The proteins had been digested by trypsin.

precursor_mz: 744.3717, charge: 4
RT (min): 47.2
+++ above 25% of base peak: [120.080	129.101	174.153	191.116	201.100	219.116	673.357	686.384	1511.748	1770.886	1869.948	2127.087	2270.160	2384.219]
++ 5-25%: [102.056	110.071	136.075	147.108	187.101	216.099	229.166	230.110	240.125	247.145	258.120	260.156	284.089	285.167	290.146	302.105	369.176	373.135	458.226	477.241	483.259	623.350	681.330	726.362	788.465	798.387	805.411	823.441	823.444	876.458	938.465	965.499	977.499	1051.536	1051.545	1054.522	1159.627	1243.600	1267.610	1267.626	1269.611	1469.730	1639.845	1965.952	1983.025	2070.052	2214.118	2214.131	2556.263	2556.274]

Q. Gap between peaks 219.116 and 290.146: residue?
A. For a gap of 71.030, the match is alanine (A), with residue mass 71.037.

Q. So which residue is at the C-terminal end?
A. Lysine, K.

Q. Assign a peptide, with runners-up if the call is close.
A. FAAEGDIGSGSIVMKPFTDLDHPQNSIK (0.99)

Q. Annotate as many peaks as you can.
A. E immonium (102.06) | H immonium (110.07) | F immonium (120.08) | y1-H2O (129.10) | a2 (191.12) | b2-H2O (201.10) | b2 (219.12) | b3 (290.15) | int(AEGD) (373.14) | y6 (686.38) | y7 (823.44) | y8 (938.47) | y9 (1051.55) | y11 (1267.63) | y13 (1511.75) | y14 (1639.85) | y15 (1770.89) | y16 (1869.95) | y17 (1983.03) | y18 (2070.05) | y19 (2127.09) | y20 (2214.12) | y22 (2384.22) | y24 (2556.27)

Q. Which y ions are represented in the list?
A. y6, y7, y8, y9, y11, y13, y14, y15, y16, y17, y18, y19, y20, y22 and y24.

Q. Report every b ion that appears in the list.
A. b2 and b3.

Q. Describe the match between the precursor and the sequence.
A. Theoretical m/z = 744.3708, thus error = +1.2 ppm.

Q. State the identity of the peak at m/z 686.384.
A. The peak at m/z 686.384 is assigned to y6, which represents the last 6 residues (PQNSIK), charge 1+.